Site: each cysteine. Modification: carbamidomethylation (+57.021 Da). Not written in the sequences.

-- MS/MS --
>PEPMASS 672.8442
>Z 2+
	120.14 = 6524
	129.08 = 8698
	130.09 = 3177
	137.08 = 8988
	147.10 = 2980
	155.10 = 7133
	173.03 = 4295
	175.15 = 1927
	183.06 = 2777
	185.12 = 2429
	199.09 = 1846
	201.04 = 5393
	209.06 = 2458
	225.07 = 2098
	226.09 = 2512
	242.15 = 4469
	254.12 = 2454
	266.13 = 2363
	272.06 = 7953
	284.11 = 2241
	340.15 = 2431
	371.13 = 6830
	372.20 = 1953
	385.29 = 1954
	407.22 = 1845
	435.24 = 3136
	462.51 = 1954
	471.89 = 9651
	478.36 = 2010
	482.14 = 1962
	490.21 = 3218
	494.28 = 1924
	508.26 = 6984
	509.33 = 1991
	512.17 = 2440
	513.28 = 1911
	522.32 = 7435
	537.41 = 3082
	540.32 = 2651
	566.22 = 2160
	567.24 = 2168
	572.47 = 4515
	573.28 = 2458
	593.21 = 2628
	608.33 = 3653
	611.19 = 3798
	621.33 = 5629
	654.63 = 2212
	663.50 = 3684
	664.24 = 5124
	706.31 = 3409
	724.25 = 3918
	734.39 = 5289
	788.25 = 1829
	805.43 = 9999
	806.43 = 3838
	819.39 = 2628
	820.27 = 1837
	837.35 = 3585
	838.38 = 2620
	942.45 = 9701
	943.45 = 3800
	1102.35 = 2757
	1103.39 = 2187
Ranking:
- EAAMHALLHSEK[Label:13C(6)15N(2)] | near certain
Formula: C51[13C]6H93N15[15N]2O18S | Calculated monoisotopic mass: 1343.6747 Da | Precursor error: -0.6 ppm | Share of listed intensity explained: 59% | Bonds covered: 11 of 11 | Source protein: ATPase family gene 2 protein homolog B (AFG2B, Q9BVQ7) | Organism: Homo sapiens | Measured neutral mass: 1343.674 Da
Fragment annotation: 155.10 (y1), 284.11 (y2), 371.13 (y3), 508.26 (y4), 621.33 (y5), 734.39 (y6), 805.43 (y7), 942.45 (y8), 471.89 (y8^2), 537.41 (y9^2), 608.33 (y11^2), 201.04 (b2), 272.06 (b3), 540.32 (b5), 611.19 (b6), 724.25 (b7), 837.35 (b8), 137.08 (y1-H2O), 266.13 (y2-H2O), 183.06 (b2-H2O), 254.12 (b3-H2O), 593.21 (b6-H2O), 706.31 (b7-H2O), 819.39 (b8-H2O), 173.03 (a2), 512.17 (a5), 663.50 (prec-H2O^2), 372.20 (y3 iso1), 509.33 (y4 iso1), 806.43 (y7 iso1), 943.45 (y8 iso1)

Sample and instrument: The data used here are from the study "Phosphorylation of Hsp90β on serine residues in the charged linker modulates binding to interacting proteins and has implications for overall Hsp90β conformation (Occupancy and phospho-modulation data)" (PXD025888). The origin of the sample is Homo sapiens. Measured on Orbitrap Fusion. Fragment m/z values are accurate only to about 0.5.